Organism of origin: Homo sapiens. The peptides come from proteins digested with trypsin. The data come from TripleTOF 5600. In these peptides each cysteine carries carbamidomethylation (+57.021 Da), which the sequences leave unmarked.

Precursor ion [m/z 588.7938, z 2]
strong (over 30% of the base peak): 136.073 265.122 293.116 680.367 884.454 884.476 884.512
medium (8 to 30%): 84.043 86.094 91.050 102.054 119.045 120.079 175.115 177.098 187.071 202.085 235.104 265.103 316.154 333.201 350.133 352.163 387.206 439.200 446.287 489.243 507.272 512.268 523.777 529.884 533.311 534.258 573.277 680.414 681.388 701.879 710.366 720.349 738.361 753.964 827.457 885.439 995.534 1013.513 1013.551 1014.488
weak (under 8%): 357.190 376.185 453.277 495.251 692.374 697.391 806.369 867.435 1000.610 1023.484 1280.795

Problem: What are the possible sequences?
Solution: YEGFFSLWK
Confidence in the match: almost certain

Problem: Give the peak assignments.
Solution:
mz,ion
533.311,y4
680.367,y5
827.457,y6
884.476,y7
1013.513,y8
293.116,b2
350.133,b3
867.435,y7-NH3
265.122,a2
387.206,int SLW
439.200,int GFFS
86.094,imm. L/I
120.079,imm. F

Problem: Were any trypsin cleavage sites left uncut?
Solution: None were missed.

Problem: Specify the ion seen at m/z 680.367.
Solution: m/z 680.367 = y5; the last 5 residues (FSLWK), charge 1+.

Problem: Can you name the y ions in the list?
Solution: y4, y5, y6, y7 and y8.

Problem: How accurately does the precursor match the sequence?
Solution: Referenced to the computed m/z of 588.7898, the error is +6.7 ppm.